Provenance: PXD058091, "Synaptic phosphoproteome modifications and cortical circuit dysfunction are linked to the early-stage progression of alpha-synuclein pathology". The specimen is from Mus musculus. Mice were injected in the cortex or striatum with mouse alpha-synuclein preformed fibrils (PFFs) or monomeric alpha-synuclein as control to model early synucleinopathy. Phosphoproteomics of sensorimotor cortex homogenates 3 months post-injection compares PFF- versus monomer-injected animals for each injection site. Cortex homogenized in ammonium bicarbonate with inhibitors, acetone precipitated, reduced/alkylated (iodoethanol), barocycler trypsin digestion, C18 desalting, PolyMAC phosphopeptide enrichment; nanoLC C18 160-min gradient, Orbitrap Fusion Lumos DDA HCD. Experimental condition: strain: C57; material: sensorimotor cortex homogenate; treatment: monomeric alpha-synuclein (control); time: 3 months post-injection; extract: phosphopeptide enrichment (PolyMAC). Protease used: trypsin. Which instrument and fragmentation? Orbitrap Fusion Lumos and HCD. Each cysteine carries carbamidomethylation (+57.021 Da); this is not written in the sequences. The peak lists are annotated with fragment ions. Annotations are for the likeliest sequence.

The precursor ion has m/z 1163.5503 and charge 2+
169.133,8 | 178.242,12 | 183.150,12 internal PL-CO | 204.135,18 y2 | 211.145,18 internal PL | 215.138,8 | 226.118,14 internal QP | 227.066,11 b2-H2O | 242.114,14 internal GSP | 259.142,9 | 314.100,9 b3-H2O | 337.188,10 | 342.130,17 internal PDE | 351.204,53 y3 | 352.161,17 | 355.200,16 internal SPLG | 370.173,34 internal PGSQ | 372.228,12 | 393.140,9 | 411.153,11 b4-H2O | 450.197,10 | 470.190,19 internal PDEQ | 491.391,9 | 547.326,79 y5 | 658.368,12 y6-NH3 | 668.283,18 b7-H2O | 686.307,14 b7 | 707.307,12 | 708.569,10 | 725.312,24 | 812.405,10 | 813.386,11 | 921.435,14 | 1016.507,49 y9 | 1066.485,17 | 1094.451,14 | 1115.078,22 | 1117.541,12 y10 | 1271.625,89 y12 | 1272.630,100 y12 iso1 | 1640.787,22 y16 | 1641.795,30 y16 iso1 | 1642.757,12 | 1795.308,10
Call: EDSPLGSPGSQPGTPDEQPVFGK
Match confidence: highly likely, 90%
PTMs: none | Intensity explained: 72% | Order taken from the database: E1-S7, P8-Q11, P12-G13, P15-Q18, P19-V20, G22-K23